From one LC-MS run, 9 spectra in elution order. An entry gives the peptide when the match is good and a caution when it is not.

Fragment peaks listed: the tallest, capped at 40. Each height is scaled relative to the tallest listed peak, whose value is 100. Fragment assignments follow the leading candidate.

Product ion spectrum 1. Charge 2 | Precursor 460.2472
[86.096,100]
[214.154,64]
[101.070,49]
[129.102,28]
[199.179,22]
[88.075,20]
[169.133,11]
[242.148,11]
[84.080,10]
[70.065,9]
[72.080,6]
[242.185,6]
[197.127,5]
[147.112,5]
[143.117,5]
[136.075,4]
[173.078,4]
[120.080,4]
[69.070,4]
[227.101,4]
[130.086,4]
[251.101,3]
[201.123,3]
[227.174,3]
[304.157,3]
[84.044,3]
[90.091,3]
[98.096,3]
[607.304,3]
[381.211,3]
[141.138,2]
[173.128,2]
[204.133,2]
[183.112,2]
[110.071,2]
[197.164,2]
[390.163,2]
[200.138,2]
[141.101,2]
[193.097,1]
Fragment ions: 147.112: y1 +K | 381.211: y3 +YA | 607.304: y5 +PE | 304.157: y5²⁺ | 242.148: b2 +(+57.02)-AL | 129.102: y1-H2O | 130.086: y1-NH3 | 200.138: y2-H2O | 201.123: y2-NH3 | 101.070: a1 | 214.154: a2 | 227.101: internal-PE | 390.163: internal-PEY | 70.065: immonium P | 84.044: immonium E-H2O | 84.080: immonium K-NH3 | 86.096: immonium L/I | 136.075: immonium Y
Best match: (+57.02)-ALAPEYAK
ID confidence: about even
Competing matches: -

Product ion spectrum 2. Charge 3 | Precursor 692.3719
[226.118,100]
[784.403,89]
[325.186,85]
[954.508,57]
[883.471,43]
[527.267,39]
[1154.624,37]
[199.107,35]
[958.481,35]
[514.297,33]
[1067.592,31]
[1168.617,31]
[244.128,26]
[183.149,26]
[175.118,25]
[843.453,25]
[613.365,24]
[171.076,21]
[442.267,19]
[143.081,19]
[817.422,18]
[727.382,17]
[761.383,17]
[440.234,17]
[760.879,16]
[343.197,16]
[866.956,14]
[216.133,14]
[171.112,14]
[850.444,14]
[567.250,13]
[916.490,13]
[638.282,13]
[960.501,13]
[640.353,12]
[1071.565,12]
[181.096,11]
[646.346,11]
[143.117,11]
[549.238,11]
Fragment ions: 175.118: y1 +R | 440.234: y4 +GHA | 527.267: y5 +S | 640.353: y6 +I | 727.382: y7 +S | 784.403: y8 +G | 883.471: y9 +V | 954.508: y10 +A | 1067.592: y11 +L | 1154.624: y12 +S | 760.879: y16²⁺ | 817.422: y17²⁺ +L | 866.956: y18²⁺ +V | 916.490: y19²⁺ +V | 244.128: b2 +(+57.02)-VS | 343.197: b3 +V | 442.267: b4 +V | 646.346: b13²⁺ | 226.118: b2-H2O | 325.186: b3-H2O | 216.133: a2 | 143.117: internal-LG-CO | 171.112: internal-LG | 761.383: y16²⁺+i
Best match: (+57.02)-VSVVLGGDHSLAVGSISGHAR
ID confidence: more likely than not
Competing matches: -

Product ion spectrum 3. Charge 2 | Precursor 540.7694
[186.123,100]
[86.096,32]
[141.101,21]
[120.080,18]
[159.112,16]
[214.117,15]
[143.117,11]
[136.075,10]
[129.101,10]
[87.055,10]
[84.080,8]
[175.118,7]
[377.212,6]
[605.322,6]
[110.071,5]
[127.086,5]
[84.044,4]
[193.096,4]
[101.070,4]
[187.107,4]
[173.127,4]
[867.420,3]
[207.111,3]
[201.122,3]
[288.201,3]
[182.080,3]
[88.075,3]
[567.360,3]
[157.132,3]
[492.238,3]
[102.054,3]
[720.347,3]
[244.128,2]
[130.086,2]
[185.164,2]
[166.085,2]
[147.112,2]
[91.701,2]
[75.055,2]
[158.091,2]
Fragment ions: 175.118: y1 +R | 377.212: y3 +TT | 492.238: y4 +D | 605.322: y5 +L | 720.347: y6 +D | 867.420: y7 +F | 214.117: b2 +(+57.02)-GV | 158.091: y1-NH3 | 87.055: a1 | 186.123: a2 | 86.096: immonium L/I | 120.080: immonium F
Best match: (+57.02)-GVFDLDTTR
ID confidence: more likely than not
Competing matches: -

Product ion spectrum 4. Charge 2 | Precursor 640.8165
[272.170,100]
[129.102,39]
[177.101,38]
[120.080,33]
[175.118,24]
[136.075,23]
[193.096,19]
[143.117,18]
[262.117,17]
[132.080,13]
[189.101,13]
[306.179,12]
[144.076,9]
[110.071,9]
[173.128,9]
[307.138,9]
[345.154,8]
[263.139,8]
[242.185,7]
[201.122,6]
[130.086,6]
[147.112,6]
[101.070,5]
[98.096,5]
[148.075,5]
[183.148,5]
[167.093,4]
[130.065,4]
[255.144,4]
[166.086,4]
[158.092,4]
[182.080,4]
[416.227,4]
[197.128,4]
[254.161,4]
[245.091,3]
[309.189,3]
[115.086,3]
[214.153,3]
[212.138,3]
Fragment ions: none
Best match: no reliable match

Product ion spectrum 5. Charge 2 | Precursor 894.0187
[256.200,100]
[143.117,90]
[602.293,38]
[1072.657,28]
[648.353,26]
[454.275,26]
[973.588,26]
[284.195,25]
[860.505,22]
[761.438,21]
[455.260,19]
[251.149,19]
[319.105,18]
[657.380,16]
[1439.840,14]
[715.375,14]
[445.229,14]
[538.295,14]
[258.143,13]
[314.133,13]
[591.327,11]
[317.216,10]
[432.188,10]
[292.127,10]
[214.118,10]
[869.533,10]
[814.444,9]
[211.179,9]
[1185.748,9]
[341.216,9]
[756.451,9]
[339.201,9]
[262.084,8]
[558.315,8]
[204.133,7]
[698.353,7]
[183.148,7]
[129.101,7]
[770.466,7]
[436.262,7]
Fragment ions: 204.133: y2 +GK | 317.216: y3 +L | 454.275: y4 +H | 591.327: y5 +H | 648.353: y6 +G | 761.438: y7 +L | 860.505: y8 +V | 973.588: y9 +I | 1072.657: y10 +V | 1185.748: y11 +I | 284.195: b2 +(+57.02)-LL | 341.216: b3 +G | 455.260: b4 +N | 602.293: b5 +M(+15.99) | 715.375: b6 +I | 814.444: b7 +V | 129.101: y1-H2O | 436.262: y4-H2O | 1439.840: y14-CH4SO | 538.295: b5-CH4SO | 698.353: b6-NH3 | 143.117: a1 | 256.200: a2 | 251.149: internal-HL | 262.084: internal-NM(+15.99) | 319.105: internal-GNM(+15.99) | 432.188: internal-LGNM(+15.99) | 445.229: internal-LGHH
Best match: (+57.02)-LLGNM(+15.99)IVIVLGHHLGK
ID confidence: more likely than not
Competing matches: -

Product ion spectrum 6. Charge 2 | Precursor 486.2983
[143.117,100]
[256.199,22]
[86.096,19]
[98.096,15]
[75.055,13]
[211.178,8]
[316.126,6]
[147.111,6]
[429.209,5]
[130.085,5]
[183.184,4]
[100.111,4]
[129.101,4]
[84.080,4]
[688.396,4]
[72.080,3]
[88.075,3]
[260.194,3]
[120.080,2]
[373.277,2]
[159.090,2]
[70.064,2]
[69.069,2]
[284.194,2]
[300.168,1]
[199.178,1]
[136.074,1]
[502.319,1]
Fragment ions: 147.111: y1 +K | 260.194: y2 +L | 373.277: y3 +I | 502.319: y4 +E | 688.396: y5 +W | 284.194: b2 +(+57.02)-LI | 129.101: y1-H2O | 130.085: y1-NH3 | 143.117: a1 | 256.199: a2 | 300.168: internal-IW | 316.126: internal-WE | 429.209: internal-IWE | 84.080: immonium K-NH3 | 86.096: immonium L/I | 159.090: immonium W
Best match: (+57.02)-LIWEILK
ID confidence: about even
Competing matches: (+57.02)-IIWELIK [less likely]
Mass alone cannot separate the I and L versions.

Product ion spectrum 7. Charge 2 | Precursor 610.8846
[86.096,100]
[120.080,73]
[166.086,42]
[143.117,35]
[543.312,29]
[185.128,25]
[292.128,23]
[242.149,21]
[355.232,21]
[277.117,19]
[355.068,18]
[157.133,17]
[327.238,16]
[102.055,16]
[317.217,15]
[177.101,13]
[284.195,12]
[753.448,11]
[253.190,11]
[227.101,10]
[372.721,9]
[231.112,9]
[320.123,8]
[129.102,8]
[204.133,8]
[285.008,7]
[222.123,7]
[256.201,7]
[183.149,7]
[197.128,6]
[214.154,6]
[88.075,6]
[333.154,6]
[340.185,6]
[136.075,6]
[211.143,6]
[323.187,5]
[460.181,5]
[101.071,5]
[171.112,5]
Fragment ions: none
Best match: not identified

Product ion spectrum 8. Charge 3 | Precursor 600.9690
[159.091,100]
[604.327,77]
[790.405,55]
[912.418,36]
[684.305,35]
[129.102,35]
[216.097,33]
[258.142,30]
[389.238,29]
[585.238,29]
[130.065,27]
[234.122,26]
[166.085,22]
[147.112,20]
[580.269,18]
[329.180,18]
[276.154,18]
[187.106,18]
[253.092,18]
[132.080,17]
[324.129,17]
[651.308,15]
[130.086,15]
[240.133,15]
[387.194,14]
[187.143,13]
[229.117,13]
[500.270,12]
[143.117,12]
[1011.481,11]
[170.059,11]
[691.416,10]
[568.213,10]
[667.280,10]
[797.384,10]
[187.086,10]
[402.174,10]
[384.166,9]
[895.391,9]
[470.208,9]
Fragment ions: 147.112: y1 +K | 276.154: y2 +E | 389.238: y3 +L | 604.327: y5 +SQ | 790.405: y6 +W | 470.208: b4 | 585.238: b5 +D | 684.305: b6 +V | 797.384: b7 +L | 912.418: b8 +D | 1011.481: b9 +V | 129.102: y1-H2O | 130.086: y1-NH3 | 258.142: y2-H2O | 500.270: y4-NH3 | 387.194: y6-NH3²⁺ | 568.213: b5-NH3 | 667.280: b6-NH3 | 895.391: b8-NH3 | 234.122: a2 | 216.097: internal-SQ | 229.117: internal-LD | 253.092: internal-HD | 324.129: internal-AHD | 329.180: internal-SQL | 384.166: internal-WSQ-H2O | 402.174: internal-WSQ | 159.091: immonium W
Best match: NFAHDVLDVWSQLEK
ID confidence: almost certain
Competing matches: -

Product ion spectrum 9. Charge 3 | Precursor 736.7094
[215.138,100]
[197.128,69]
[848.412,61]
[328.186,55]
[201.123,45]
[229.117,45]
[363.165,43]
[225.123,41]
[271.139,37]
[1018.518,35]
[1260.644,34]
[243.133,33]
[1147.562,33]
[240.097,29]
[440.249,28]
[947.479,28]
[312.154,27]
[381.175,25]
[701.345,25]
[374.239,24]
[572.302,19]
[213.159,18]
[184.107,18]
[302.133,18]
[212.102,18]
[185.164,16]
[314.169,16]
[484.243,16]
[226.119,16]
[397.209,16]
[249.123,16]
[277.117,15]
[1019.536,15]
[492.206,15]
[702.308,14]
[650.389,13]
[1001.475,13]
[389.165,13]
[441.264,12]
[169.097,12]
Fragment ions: none
Best match: no reliable match

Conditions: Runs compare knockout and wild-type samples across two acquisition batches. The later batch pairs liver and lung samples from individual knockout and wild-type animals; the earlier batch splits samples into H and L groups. The enzyme used for digestion was trypsin. Precursors were fragmented using HCD.